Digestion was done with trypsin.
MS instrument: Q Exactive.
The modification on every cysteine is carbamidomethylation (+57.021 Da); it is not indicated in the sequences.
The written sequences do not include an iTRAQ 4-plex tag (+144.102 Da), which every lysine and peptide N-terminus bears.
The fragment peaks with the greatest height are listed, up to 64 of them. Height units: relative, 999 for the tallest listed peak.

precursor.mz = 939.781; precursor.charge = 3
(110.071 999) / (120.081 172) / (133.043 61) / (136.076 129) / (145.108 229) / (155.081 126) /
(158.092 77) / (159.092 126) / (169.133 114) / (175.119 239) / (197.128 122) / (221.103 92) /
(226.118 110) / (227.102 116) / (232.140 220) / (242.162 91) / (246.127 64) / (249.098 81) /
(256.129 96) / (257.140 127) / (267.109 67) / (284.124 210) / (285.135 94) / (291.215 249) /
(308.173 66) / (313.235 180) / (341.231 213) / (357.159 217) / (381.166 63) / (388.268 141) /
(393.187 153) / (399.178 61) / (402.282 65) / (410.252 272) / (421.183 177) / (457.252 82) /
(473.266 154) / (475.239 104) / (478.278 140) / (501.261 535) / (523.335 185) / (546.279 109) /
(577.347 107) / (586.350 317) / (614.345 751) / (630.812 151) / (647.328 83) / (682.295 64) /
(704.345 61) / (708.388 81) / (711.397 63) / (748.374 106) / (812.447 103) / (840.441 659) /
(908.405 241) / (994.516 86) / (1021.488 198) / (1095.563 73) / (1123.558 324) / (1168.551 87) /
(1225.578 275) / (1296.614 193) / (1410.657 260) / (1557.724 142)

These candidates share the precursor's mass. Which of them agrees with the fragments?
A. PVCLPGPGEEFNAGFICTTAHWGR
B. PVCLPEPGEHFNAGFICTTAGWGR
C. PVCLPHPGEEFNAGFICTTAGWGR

Choice B (PVCLPEPGEHFNAGFICTTAGWGR). Matched b and y fragment ions: 7 for A, 23 for B and 21 for C.

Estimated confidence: near certain
Explained peaks:
110.071 immonium H
120.081 immonium F
133.043 immonium C(cam)
145.108 tag ion
155.081 internal PG
158.092 y1-NH3
159.092 immonium W
175.119 y1
227.102 internal PE
232.140 y2
242.162 b1
249.098 internal EH-H2O
257.140 internal HF-CO
267.109 internal EH
284.124 internal EPG
285.135 internal HF
313.235 a2
341.231 b2
399.178 internal HFN
421.183 internal PGEH
473.266 a3
475.239 y4
501.261 b3
546.279 y5
586.350 a4
614.345 b4
630.812 b10++
647.328 y6
682.295 internal PGEHFN
704.345 b11++
711.397 b5
748.374 y7
812.447 a6
840.441 b6
908.405 y8
994.516 b8
1021.488 y9
1095.563 a9
1123.558 b9
1168.551 y10
1225.578 y11
1296.614 y12
1410.657 y13
1557.724 y14